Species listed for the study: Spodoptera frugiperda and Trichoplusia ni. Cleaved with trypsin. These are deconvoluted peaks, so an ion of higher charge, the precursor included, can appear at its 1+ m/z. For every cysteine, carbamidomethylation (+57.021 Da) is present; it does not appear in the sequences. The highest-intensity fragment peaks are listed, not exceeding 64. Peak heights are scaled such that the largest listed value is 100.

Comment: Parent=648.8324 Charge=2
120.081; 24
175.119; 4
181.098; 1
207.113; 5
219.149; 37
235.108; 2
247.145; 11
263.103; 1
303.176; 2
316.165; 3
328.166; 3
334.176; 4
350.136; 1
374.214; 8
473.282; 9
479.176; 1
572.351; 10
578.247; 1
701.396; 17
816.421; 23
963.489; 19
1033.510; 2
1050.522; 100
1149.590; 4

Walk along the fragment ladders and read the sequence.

Precursor m/z 648.8324 at 2+ works out to 1295.650 Da neutral mass.

y ladder, starting at 19.018 for water plus a proton, read from the C-terminus:
y1 175.119: +156.101 = R
y2 303.176: +128.057 = Q
y3 374.214: +71.038 = A
y4 473.282: +99.068 = V
y5 572.351: +99.069 = V
y6 701.396: +129.045 = E
y7 816.421: +115.025 = D
y8 963.489: +147.068 = F
y9 1050.522: +87.033 = S
y10 1149.590: +99.068 = V
From: last y ion; to: whole peptide (MH+); difference: 147.07 = F

b ions in order from the N-terminus, measured from a proton (1.007):
b2 247.145: +246.138 = a gap that fits F + V (order open)
b3 334.176: +87.031 = S

Calculated mass 1295.651 Da; matched peptide FVSFDEVVAQR.

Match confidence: secure, 99%
Marked peaks:
175.119 → y1+
303.176 → y2+
374.214 → y3+
473.282 → y4+
572.351 → y5+
701.396 → y6+
816.421 → y7+
963.489 → y8+
1050.522 → y9+
1149.590 → y10+
247.145 → b2+
334.176 → b3+
316.165 → b3-H2O+
219.149 → a2+
207.113 → int SF-CO
235.108 → int SF
263.103 → int FD
350.136 → int SFD
479.176 → int SFDE
120.081 → immonium F